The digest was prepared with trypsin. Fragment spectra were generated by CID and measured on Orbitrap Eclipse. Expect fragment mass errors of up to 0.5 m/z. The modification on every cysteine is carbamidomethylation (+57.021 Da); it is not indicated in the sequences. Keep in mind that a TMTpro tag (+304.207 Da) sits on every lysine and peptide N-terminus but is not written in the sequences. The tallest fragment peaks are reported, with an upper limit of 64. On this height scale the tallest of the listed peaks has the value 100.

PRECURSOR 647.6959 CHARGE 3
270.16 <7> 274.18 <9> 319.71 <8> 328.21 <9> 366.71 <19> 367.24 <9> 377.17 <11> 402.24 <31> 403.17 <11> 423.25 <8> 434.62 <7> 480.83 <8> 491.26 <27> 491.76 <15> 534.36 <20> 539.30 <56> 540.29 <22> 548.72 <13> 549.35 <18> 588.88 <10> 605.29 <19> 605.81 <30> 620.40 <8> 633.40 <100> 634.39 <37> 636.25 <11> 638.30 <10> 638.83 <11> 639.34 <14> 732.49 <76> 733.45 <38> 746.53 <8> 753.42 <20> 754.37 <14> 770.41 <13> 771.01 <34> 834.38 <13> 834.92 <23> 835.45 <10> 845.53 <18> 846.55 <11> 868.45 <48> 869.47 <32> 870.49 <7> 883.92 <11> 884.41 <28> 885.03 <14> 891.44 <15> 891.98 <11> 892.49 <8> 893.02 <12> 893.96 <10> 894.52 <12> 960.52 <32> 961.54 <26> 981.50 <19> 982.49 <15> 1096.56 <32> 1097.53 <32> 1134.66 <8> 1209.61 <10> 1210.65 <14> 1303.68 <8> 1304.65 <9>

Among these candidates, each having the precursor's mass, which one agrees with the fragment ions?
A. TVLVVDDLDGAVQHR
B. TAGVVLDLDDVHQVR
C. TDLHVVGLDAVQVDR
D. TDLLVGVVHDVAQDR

TAGVVLDLDDVHQVR (B). Matched b and y ion counts: 3 for A, 25 for B, 4 for C and 4 for D.

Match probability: 99%
Explained peaks:
| m/z | ion |
|---|---|
| 270.16 | y4++ |
| 274.18 | y2 |
| 319.71 | y5++ |
| 377.17 | y6++ |
| 402.24 | y3 |
| 403.17 | y3 isotope |
| 434.62 | y7++ |
| 480.83 | b7++ |
| 491.26 | y8++ |
| 534.36 | b3 |
| 539.30 | y4 |
| 540.29 | y4 isotope |
| 548.72 | y9++ |
| 605.81 | y10++ |
| 620.40 | y5-H2O |
| 633.40 | b4 |
| 634.39 | b4 isotope |
| 638.30 | y5 |
| 732.49 | b5 |
| 733.45 | b5 isotope |
| 753.42 | y6 |
| 770.41 | b12++ |
| 834.92 | b13++ |
| 845.53 | b6 |
| 846.55 | b6 isotope |
| 868.45 | y7 |
| 869.47 | y7 isotope |
| 883.92 | b14++ |
| 960.52 | b7 |
| 981.50 | y8 |
| 982.49 | y8 isotope |
| 1096.56 | y9 |
| 1209.61 | y10 |
| 1303.68 | b10 |